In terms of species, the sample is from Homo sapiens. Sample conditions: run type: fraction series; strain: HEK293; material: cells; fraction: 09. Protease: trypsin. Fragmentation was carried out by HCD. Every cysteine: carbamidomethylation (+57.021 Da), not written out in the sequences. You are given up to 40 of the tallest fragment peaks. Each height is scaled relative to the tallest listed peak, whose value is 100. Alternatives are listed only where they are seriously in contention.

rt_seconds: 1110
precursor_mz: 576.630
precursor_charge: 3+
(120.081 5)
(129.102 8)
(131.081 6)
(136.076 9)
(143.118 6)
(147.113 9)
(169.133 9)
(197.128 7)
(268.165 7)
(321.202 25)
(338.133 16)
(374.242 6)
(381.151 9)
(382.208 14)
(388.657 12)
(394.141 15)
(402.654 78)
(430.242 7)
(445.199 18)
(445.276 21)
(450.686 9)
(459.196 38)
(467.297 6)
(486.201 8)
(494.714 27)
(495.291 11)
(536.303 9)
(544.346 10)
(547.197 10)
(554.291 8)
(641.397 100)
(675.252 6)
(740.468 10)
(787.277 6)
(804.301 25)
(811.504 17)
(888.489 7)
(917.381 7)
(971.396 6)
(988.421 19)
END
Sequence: [+43.0058]-NHDHQEIAVPVANLK
Match confidence: 99%
Mods: carbamylation on the N-terminus
Share of listed intensity explained: 85%
Organism: Homo sapiens
Fragment annotation: y1 147.11; y3 374.24; y4 445.28; y5 544.35; y6 641.40; y6++ 321.20; y7 740.47; y8 811.50; b4 547.20; b5 675.25; b5++ 338.13; b6 804.30; b6++ 402.65; b7 917.38; b7++ 459.20; b8 988.42; b8++ 494.71; y1-H2O 129.10; b6-NH3 787.28; b6-NH3++ 394.14; b7-NH3++ 450.69; b8-NH3 971.40; b8-NH3++ 486.20; internal-VP-CO 169.13; internal-VP 197.13; internal-AVP 268.17; internal-DHQ 381.15; internal-PVAN 382.21; internal-PVANL 495.29